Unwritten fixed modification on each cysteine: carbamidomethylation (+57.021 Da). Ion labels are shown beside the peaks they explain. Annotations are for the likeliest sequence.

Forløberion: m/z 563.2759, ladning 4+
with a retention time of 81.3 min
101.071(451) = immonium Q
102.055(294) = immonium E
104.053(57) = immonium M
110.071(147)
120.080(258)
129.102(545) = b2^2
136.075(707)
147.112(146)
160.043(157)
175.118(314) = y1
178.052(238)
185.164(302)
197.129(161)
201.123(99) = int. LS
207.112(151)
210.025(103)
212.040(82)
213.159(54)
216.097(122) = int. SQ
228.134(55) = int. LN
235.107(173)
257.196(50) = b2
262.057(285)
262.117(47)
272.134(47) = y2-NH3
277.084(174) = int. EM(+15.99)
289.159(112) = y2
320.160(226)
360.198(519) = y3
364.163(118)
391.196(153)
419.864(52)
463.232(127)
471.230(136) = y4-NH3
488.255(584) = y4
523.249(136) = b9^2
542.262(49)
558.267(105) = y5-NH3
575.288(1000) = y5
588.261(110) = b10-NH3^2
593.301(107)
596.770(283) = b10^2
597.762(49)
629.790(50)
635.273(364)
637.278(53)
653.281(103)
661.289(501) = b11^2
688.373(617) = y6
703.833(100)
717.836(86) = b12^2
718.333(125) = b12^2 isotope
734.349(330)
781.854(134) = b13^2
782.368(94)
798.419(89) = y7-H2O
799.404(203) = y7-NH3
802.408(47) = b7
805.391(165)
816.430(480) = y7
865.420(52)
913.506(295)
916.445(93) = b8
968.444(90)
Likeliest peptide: KKMEGDLNEM(+15.99)EIQLSQANR - almost certain
Elemental formula: C91H156N28O34S2
Calculated mass: 2249.0780 Da
Measured neutral mass: 2249.074 Da
Residues whose order the peaks leave open: M3-L7

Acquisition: Species in the dataset: Homo sapiens and Mus musculus. Experimental condition: material: heart; time: adult (90 days); extract: mitochondria-enriched protein extract. Digestion enzyme: trypsin. Analysis was carried out on Q Exactive.